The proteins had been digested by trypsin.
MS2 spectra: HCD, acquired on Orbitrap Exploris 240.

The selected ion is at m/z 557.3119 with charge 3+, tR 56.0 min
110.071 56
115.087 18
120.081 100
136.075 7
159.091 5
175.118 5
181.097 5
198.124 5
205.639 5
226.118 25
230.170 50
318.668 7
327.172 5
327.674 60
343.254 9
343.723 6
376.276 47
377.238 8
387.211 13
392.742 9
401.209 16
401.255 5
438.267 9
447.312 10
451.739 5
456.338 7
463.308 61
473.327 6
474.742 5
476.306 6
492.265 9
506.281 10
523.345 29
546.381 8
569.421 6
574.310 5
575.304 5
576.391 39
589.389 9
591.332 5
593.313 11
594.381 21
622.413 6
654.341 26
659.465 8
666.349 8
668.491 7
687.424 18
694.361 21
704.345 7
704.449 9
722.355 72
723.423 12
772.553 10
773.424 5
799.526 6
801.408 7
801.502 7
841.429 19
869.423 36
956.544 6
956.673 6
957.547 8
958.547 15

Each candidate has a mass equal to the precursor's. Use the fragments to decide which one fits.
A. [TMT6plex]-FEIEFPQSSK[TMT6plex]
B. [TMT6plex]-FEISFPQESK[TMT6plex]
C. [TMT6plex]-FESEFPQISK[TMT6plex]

Option C.

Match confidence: 99%
Peaks accounted for:
376.276  y1
463.308  y2
576.391  y3
704.449  y4
801.502  y5
401.255  y5^2
377.238  b1
506.281  b2
593.313  b3
722.355  b4
869.423  b5
687.424  y4-17
343.723  y4-18^2
392.742  y5-17^2
574.310  y8-17^2
575.304  b3-18
704.345  b4-18
694.361  a4
841.429  a5
198.124  internal PQ-28
226.118  internal PQ
120.081  imm F
230.170  cleaved tag